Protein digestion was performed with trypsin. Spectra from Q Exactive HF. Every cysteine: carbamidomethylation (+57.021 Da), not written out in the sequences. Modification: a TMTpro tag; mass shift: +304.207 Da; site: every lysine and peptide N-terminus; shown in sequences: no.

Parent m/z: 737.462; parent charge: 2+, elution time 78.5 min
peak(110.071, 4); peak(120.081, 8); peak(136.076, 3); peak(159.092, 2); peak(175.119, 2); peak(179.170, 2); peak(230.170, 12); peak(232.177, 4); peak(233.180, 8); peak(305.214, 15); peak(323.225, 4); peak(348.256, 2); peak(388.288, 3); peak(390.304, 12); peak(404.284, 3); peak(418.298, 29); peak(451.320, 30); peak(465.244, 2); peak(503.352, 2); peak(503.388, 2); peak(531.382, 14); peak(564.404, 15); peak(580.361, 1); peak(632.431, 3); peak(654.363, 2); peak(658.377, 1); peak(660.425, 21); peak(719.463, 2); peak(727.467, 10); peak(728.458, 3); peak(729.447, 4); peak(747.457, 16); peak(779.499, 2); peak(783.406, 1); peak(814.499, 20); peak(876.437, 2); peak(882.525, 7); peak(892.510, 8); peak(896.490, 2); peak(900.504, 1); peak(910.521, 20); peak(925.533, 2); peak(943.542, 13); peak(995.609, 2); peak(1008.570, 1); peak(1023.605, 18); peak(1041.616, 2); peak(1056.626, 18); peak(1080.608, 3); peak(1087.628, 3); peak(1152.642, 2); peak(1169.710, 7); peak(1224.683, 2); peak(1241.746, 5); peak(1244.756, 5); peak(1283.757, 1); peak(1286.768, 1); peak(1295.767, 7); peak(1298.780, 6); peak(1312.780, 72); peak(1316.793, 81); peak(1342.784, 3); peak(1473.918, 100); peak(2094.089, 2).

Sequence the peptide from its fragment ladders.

For the precursor at m/z 737.462 in charge state 2+, the neutral mass is 1472.909 Da.

y ladder as read from the C-terminus, with water plus a proton (19.018) as the base:
y1 451.320: +432.302 = K(+304.21)
y2 564.404: +113.084 = L/I
y3 727.467: +163.063 = Y
y4 814.499: +87.032 = S
y5 943.542: +129.043 = E
y6 1056.626: +113.084 = L/I
Going from the last y ion to the whole peptide (MH+): 417.29 = L/I with the terminal +304.21

The b ions, taken from the N-terminus, build up from a proton (1.007):
b1 418.298: +417.291 = L/I with the terminal +304.21
b2 531.382: +113.084 = L/I
b3 660.425: +129.043 = E
b4 747.457: +87.032 = S
b5 910.521: +163.064 = Y
b6 1023.605: +113.084 = L/I
Between the last b ion and the whole peptide (MH+ - H2O): 432.30 = K(+304.21)

LLESYLK matches; calculated mass 1472.910 Da. Telling L from I takes more than these masses.

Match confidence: firm, 99%
Matched peaks: [(451.320, "y1"), (564.404, "y2"), (727.467, "y3"), (814.499, "y4"), (943.542, "y5"), (1056.626, "y6"), (418.298, "b1"), (531.382, "b2"), (660.425, "b3"), (747.457, "b4"), (910.521, "b5"), (1023.605, "b6"), (925.533, "y5-H2O"), (729.447, "b4-H2O"), (892.510, "b5-H2O"), (390.304, "a1"), (503.388, "a2"), (632.431, "a3"), (719.463, "a4"), (882.525, "a5"), (995.609, "a6"), (728.458, "precursor-H2O^2"), (1473.918, "precursor"), (136.076, "immonium Y"), (305.214, "cleaved tag")]